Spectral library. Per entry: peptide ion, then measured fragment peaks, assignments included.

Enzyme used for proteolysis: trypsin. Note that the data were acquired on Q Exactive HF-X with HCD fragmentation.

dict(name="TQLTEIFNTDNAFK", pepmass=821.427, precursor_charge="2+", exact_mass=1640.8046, mz_values=[101.073, 119.083, 120.082, 147.115, 186.126, 191.120, 195.079, 202.121, 212.106, 214.121, 215.142, 219.116, 226.084, 230.116, 243.112, 272.128, 276.138, 285.159, 294.184, 325.154, 325.192, 326.176, 342.182, 343.202, 344.184, 347.176, 396.192, 404.269, 426.240, 444.188, 444.255, 461.220, 479.266, 515.269, 533.310, 543.262, 555.283, 560.290, 573.296, 594.295, 648.344, 695.346, 735.373, 740.861, 798.372, 809.387, 834.442, 872.412, 905.478, 915.416, 915.930, 939.430, 950.946, 951.446, 956.459, 1000.977, 1034.524, 1058.008, 1069.545, 1133.594, 1198.588, 1264.642, 1299.638, 1412.719], intensity_values=[1975, 2600, 2671, 587, 448, 2330, 1433, 439, 592, 675, 640, 1036, 500, 10000, 1129, 411, 540, 463, 571, 649, 361, 837, 481, 2389, 785, 917, 509, 367, 643, 404, 651, 917, 993, 579, 782, 433, 807, 951, 584, 594, 386, 961, 2070, 359, 360, 1593, 1034, 545, 1633, 770, 1220, 353, 1449, 2288, 4041, 520, 2352, 535, 2351, 1294, 1725, 654, 2961, 2395], annotation=["imm. Q", "", "imm. F", "y1", "", "", "", "a2", "b2-H2O", "", "int(LT)", "", "", "b2", "", "", "", "", "y2", "", "b3-H2O", "b3-NH3", "", "b3", "int(LTE)", "", "y7-H2O++", "", "b4-H2O", "", "b4", "", "y4", "", "", "", "b5-H2O", "", "b5", "y5", "", "y6", "", "", "", "y7", "", "", "", "", "", "y8-NH3", "", "", "y8", "", "", "", "y9", "", "y10", "", "y11", "y12"])
Estimated confidence: 90%

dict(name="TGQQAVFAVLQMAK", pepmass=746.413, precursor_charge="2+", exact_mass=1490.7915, mz_values=[101.073, 120.083, 129.104, 130.088, 147.114, 159.079, 171.151, 176.105, 185.167, 186.090, 187.110, 199.147, 200.105, 213.162, 215.142, 218.153, 240.100, 242.153, 257.128, 261.163, 287.139, 299.175, 300.936, 304.165, 311.139, 314.147, 318.185, 346.143, 349.194, 357.178, 358.176, 369.218, 389.222, 390.208, 398.173, 410.209, 415.198, 441.215, 451.198, 459.239, 460.228, 468.226, 469.208, 477.255, 486.235, 567.295, 568.282, 585.304, 590.341, 658.374, 689.410, 760.449, 805.458, 892.492, 907.518, 929.547, 993.541, 1006.588, 1077.627, 1106.635, 1188.662, 1205.686, 1207.672, 1294.707], intensity_values=[5430, 1818, 887, 616, 1661, 2068, 2520, 1450, 823, 1261, 632, 1776, 751, 655, 809, 1173, 1169, 820, 1526, 731, 4412, 831, 615, 2007, 1002, 822, 909, 1100, 2114, 603, 867, 739, 843, 841, 798, 608, 2147, 812, 953, 826, 746, 1284, 1588, 2235, 3088, 721, 701, 1299, 3608, 1594, 2114, 4089, 908, 1526, 10000, 706, 2471, 5869, 5308, 748, 1015, 2500, 597, 1481], annotation=["imm. Q", "imm. F", "y1-H2O", "y1-NH3", "y1", "b2", "", "", "int(VL-CO)", "int(GQ)", "", "", "int(QA)", "int(VL)", "", "y2", "", "int(LQ)", "int(QQ)", "", "b3", "int(QAV)", "", "", "", "int(GQQ)", "int(AVF)", "", "y3", "", "", "", "int(AVFA)", "", "b4-NH3", "", "b4", "", "", "", "y4-NH3", "b5-H2O", "b5-NH3", "y4", "b5", "b6-H2O", "b6-NH3", "b6", "y5", "", "y6", "y7", "", "", "y8", "", "", "y9", "y10", "", "y11-NH3", "y11", "", ""])
Estimated confidence: 99%

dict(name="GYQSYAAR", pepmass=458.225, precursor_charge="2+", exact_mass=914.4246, mz_values=[101.073, 112.089, 129.067, 129.104, 136.077, 147.115, 158.094, 171.078, 175.121, 181.099, 183.115, 185.168, 193.100, 198.091, 199.074, 200.141, 216.101, 217.311, 221.095, 228.137, 229.133, 234.148, 235.148, 238.122, 240.634, 246.159, 289.166, 292.133, 300.170, 300.941, 313.227, 316.132, 317.197, 322.144, 330.170, 330.667, 339.176, 344.128, 345.170, 348.181, 349.155, 362.139, 404.194, 417.316, 417.376, 417.711, 433.179, 449.221, 480.262, 480.337, 484.244, 496.258, 519.223, 549.287, 559.221, 567.296, 576.244, 576.350, 654.354, 660.319, 677.345, 678.331, 689.328, 695.356], intensity_values=[2805, 140, 175, 453, 4973, 220, 189, 255, 1376, 131, 328, 394, 10000, 310, 229, 198, 264, 146, 1740, 1730, 334, 211, 147, 302, 346, 1029, 1296, 236, 320, 327, 258, 137, 1726, 172, 226, 243, 2742, 219, 212, 180, 363, 287, 681, 141, 158, 131, 242, 162, 1924, 129, 208, 200, 602, 202, 135, 7124, 3899, 130, 179, 258, 931, 1904, 2222, 5010], annotation=["imm. Q", "imm. R-NH3", "", "", "imm. Y", "", "y1-NH3", "", "y1", "", "", "", "a2", "int(QS-H2O)", "", "", "int(QS)", "", "b2", "", "y2-NH3", "", "", "", "y4++", "y2", "", "int(YQ)", "y3-NH3", "", "", "", "y3", "int(SYA)", "", "", "y6-H2O++", "", "", "y6++", "b3", "", "", "", "", "", "", "precursor-H2O++", "y4", "", "", "", "", "y5-H2O", "", "y5", "", "", "", "", "y6-H2O", "y6-NH3", "", "y6"])
Estimated confidence: 99%

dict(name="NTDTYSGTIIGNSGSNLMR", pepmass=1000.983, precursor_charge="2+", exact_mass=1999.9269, mz_values=[103.935, 120.083, 136.078, 175.121, 188.105, 198.090, 210.028, 216.101, 217.085, 250.096, 300.933, 306.162, 309.185, 312.053, 330.063, 331.129, 414.167, 415.157, 432.178, 470.150, 476.100, 494.108, 531.966, 549.240, 550.227, 556.066, 557.050, 574.075, 577.233, 590.135, 592.090, 595.247, 634.042, 661.022, 664.262, 677.351, 682.276, 721.099, 764.382, 802.051, 805.157, 805.320, 819.073, 822.334, 840.354, 878.428, 885.128, 886.108, 903.133, 917.410, 918.407, 924.984, 935.444, 983.485, 984.084, 1030.509, 1031.501, 1048.531, 1161.618, 1262.668, 1319.688, 1388.734, 1406.721, 1569.784], intensity_values=[390, 1730, 453, 1123, 714, 386, 529, 2460, 813, 615, 743, 769, 9883, 1083, 3130, 712, 1698, 444, 2125, 1277, 589, 1890, 759, 398, 381, 816, 535, 2262, 1388, 442, 409, 396, 630, 1153, 545, 1203, 561, 1770, 1594, 474, 1052, 570, 2314, 1008, 451, 1256, 651, 680, 1945, 670, 1122, 365, 10000, 378, 620, 355, 567, 7363, 2539, 1219, 3228, 512, 3877, 1177], annotation=["", "", "imm. Y", "y1", "a2", "b2-H2O", "", "b2", "int(TD)", "", "", "y2", "", "", "", "b3", "b4-H2O", "", "b4", "", "", "", "", "", "", "", "", "", "b5-H2O", "", "", "b5", "", "", "b6-H2O", "y6", "b6", "", "y7", "", "", "", "", "b8-H2O", "b8", "y8", "", "", "", "", "", "", "y9", "", "", "", "y10-NH3", "y10", "y11", "y12", "y13", "", "y14", "y15"])
Estimated confidence: 95%

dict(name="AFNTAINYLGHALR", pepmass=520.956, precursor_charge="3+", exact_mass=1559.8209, mz_values=[120.082, 129.068, 129.104, 130.088, 136.077, 147.115, 157.136, 173.095, 173.131, 175.121, 185.167, 188.105, 191.120, 197.131, 201.126, 213.162, 215.142, 216.101, 219.115, 225.125, 228.137, 233.135, 234.148, 242.153, 243.135, 269.127, 270.184, 287.138, 312.159, 313.227, 341.223, 355.239, 359.244, 379.241, 381.218, 391.203, 400.208, 419.197, 472.266, 473.290, 496.308, 528.807, 553.327, 554.339, 564.329, 582.263, 586.375, 599.290, 614.851, 663.364, 666.416, 671.871, 699.459, 712.375, 770.502, 781.398, 799.408, 827.519, 829.501, 830.481, 926.600, 943.525, 1056.606, 1127.642], intensity_values=[5928, 1028, 698, 446, 693, 892, 458, 461, 2235, 1033, 8193, 508, 5386, 4736, 931, 3010, 5806, 1775, 1356, 847, 997, 430, 1635, 482, 580, 508, 1365, 813, 1019, 789, 792, 417, 472, 636, 2175, 465, 886, 1199, 956, 1953, 550, 994, 2659, 497, 569, 1158, 2347, 4172, 465, 743, 1637, 530, 1910, 1582, 562, 409, 7998, 10000, 1829, 442, 1009, 2484, 939, 502], annotation=["imm. F", "", "", "", "imm. Y", "", "", "", "", "y1", "", "", "a2", "", "", "", "", "", "b2", "", "", "", "", "", "", "int(NTA-H2O)", "", "int(NTA)", "", "", "", "", "y3", "", "", "int(INY)", "", "", "y8++", "", "y4", "y9++", "y5", "", "y10++", "", "", "", "y11++", "y12-NH3++", "y6", "y12++", "", "", "", "", "", "", "", "", "", "y8", "y9", "y10"])
Estimated confidence: 99%

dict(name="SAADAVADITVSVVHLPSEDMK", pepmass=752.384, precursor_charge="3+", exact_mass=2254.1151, mz_values=[120.083, 129.104, 131.083, 147.115, 159.079, 175.121, 185.131, 199.183, 227.179, 230.116, 232.143, 244.096, 244.169, 246.126, 258.112, 272.179, 274.122, 278.157, 286.143, 327.133, 345.146, 345.228, 357.182, 398.171, 416.182, 458.314, 462.257, 518.799, 554.320, 587.359, 700.444, 706.317, 792.409, 807.961, 810.413, 811.471, 819.406, 825.425, 828.504, 835.440, 857.497, 870.956, 905.496, 915.012, 915.509, 917.204, 920.493, 923.506, 943.527, 950.532, 956.476, 965.494, 976.038, 986.049, 1018.578, 1032.583, 1036.595, 1042.598, 1055.535, 1078.579, 1090.094, 1154.130, 1204.648, 1241.630], intensity_values=[1770, 1410, 4771, 2356, 7720, 1749, 1366, 3645, 1592, 2595, 2903, 1783, 5327, 2289, 3354, 3386, 3774, 2229, 1509, 1619, 2224, 3088, 1898, 2012, 2391, 5884, 3145, 2241, 1436, 10000, 4795, 4158, 1624, 3064, 1584, 1400, 1448, 1530, 2188, 1764, 3650, 3435, 3735, 4607, 6094, 1759, 1964, 7583, 2054, 6372, 2498, 1365, 2915, 6509, 1906, 1770, 2546, 1558, 1614, 1515, 3342, 2656, 2388, 1992], annotation=["", "y1-H2O", "a2", "y1", "b2", "", "", "", "", "b3", "", "", "", "", "int(AAD)", "", "", "y2", "int(DAV)", "b4-H2O", "b4", "", "int(ADAV)", "b5-H2O", "b5", "", "", "", "", "", "", "y6", "", "", "", "", "y7", "", "", "y15++", "", "y16++", "", "", "", "", "y17++", "", "", "", "", "", "", "", "", "", "", "", "y9", "", "", "", "", "y11"])
Estimated confidence: 90%